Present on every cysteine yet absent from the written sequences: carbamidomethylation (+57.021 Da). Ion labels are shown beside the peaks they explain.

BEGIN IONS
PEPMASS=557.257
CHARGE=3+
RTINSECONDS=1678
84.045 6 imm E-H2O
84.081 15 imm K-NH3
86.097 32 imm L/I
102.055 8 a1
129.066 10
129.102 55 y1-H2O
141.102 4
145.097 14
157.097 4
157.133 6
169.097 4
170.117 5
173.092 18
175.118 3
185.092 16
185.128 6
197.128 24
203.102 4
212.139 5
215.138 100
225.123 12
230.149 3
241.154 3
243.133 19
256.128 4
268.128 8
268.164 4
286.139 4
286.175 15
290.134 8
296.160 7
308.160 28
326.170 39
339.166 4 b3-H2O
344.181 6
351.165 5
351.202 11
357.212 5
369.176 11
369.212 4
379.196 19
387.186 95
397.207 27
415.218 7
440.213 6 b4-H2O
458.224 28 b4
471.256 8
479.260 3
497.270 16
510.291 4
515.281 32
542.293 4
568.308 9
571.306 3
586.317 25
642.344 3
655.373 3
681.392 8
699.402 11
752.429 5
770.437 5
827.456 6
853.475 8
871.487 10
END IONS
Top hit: ENITSCDGGGGALGHPK, probability 0.45; alternatively EINTSCDGGGGALGHPK, probability 0.10
Observed mass: 1668.749 Da

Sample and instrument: In terms of species, the sample is from Schistosoma mansoni. Conditions of this sample: material: esophageal fragment of adult worm; time: adult, 45 days after mouse infection. Cleaved with trypsin. Acquired on Q Exactive HF.